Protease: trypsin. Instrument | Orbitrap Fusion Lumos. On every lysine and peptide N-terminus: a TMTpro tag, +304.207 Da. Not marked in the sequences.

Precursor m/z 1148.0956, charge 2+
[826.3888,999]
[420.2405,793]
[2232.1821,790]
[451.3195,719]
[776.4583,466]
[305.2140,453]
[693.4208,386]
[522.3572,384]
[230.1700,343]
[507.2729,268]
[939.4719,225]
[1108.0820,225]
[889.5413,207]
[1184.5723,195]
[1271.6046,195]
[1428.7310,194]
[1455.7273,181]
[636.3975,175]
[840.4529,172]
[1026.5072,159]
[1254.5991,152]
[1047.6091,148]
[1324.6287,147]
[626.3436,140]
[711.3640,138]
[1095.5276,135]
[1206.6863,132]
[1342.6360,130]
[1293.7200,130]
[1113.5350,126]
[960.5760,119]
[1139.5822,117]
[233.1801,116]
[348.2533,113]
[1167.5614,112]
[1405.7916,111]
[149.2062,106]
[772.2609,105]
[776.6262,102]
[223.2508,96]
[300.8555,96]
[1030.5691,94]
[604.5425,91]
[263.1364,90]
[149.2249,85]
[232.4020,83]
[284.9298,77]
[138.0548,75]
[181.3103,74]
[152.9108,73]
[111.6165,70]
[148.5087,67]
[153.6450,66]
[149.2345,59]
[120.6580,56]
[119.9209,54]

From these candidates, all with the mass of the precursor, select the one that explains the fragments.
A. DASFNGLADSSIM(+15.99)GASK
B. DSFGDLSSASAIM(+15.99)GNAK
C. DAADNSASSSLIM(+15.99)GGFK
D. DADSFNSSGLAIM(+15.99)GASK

Option B.

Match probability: 99%
Assignments: tag ion at 305.21; b1 at 420.24; y1 at 451.32; b2 at 507.27; y2 at 522.36; a3 at 626.34; y3 at 636.40; y4 at 693.42; b4 at 711.36; y5-CH4SO at 776.46; b5 at 826.39; y5 at 840.45; y6-CH4SO at 889.54; b6 at 939.47; y7-CH4SO at 960.58; b7 at 1026.51; y8-CH4SO at 1047.61; b8-H2O at 1095.53; b8 at 1113.54; p-NH3^2 at 1139.58; b9 at 1184.57; b10 at 1271.60; b11-H2O at 1324.63; b11 at 1342.64; y12-CH4SO at 1405.79; b12 at 1455.73